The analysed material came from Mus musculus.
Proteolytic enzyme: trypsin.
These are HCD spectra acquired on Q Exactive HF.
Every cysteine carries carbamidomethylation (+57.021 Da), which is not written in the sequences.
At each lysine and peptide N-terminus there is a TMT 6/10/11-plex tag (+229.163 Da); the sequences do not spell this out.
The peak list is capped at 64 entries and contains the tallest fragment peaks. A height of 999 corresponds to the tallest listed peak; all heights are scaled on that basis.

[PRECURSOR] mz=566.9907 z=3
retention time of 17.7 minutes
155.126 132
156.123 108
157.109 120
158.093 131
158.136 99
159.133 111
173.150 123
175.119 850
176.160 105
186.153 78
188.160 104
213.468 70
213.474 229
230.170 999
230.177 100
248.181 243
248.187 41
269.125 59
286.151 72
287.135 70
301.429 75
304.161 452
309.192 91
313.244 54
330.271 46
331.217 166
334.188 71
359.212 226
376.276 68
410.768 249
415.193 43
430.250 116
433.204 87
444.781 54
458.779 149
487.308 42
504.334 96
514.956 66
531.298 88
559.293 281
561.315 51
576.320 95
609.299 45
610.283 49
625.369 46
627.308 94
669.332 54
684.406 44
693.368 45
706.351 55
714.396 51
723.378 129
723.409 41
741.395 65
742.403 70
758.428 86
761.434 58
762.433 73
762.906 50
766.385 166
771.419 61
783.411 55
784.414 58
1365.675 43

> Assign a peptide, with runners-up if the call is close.
EAEKPPREER (firm)

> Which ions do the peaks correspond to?
175.119	y1
304.161	y2
433.204	y3
783.411	y6
359.212	b1
430.250	b2
559.293	b3
458.779	b4++
157.109	y1-H2O
158.093	y1-NH3
286.151	y2-H2O
287.135	y2-NH3
415.193	y3-H2O
669.332	y5-NH3
766.385	y6-NH3
625.369	b7-NH3++
331.217	a1
531.298	a3
561.315	precursor-NH3+++
609.299	int. PPREE
230.170	intact tag

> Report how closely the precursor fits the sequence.
Theoretical m/z = 566.9895, thus error = +2.1 ppm.

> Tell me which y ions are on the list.
y1, y2, y3 and y6.

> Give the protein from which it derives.
SH3 and multiple ankyrin repeat domains protein 3 (Shank3, Q4ACU6), residues 1177 to 1186.